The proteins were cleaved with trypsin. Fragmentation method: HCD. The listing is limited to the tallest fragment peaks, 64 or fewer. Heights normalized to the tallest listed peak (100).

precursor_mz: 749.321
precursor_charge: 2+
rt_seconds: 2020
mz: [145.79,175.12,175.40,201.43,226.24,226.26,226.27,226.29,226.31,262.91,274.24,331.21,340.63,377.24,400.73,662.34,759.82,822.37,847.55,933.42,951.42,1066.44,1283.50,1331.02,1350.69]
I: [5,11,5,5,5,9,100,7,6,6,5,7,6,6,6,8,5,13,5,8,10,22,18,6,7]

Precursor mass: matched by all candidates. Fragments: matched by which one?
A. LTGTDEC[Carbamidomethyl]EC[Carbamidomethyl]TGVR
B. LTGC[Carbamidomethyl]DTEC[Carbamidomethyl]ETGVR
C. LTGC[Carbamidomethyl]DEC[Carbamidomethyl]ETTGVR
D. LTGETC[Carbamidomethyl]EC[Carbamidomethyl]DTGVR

Option C.

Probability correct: 0.99
Peak identities: {"175.12": "y1", "331.21": "y3", "662.34": "y6", "822.37": "y7", "951.42": "y8", "1066.44": "y9", "1283.50": "y11"}